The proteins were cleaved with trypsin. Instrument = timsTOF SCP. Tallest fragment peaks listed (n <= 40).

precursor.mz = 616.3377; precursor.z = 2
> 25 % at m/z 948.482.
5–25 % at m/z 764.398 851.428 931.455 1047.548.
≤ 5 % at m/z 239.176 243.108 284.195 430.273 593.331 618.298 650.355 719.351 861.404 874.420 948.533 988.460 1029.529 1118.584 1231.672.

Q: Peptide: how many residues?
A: Peptide length = 12 residues.

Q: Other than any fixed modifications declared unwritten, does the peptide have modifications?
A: No modification to report.

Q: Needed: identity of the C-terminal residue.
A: It is arginine (R).

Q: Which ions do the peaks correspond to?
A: y4 430.273, y5 +Y 593.331, y6 +G 650.355, y7 +N 764.398, y8 +S 851.428, y9 +P 948.482, y10 +V 1047.548, y11 +A 1118.584, b3 +IAV 284.195, y9-17 931.455, y10-18 1029.529, precursor 1231.672

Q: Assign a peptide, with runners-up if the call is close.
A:
* IAVPSNGYAAIR | 99%

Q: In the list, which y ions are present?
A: y4, y5, y6, y7, y8, y9, y10 and y11.

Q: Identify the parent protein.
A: Laccase BP76 (A0A0S3AND7), residues 590 to 601.

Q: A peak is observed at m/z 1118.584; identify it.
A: Ion: y11. m/z: 1118.584. Corresponds to the last 11 residues (AVPSNGYAAIR), charge 1+.